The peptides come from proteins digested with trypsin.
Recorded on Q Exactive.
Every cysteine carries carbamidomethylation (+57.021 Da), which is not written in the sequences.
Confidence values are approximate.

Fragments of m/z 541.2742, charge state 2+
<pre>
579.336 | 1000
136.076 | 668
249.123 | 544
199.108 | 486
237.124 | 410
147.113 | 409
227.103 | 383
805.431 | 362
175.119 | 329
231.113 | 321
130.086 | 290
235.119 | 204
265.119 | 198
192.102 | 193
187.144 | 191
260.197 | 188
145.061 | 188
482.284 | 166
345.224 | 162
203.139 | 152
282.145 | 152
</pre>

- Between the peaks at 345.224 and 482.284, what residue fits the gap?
  Taking the difference yields 137.060, in agreement with histidine (H), residue mass 137.059.

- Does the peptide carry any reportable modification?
  No, nothing to report.

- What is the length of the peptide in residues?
  The peptide is 9 residues long.

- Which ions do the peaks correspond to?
  y1 = 175.119; y3 = 345.224; y4 = 482.284; y5 = 579.336; y7 = 805.431; a2 = 249.123

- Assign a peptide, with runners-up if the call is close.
  EFPEPHLGR
Estimated confidence: confident, 99%

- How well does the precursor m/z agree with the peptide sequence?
  The calculated m/z is 541.2749, so the error is -1.3 ppm.

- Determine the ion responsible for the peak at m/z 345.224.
  The ion at m/z 345.224 is y3, corresponding to the last 3 residues (LGR), charge 1+.

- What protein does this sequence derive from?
  Apolipoprotein M (APOM, A0A9L0SLS8), residues 38 to 46.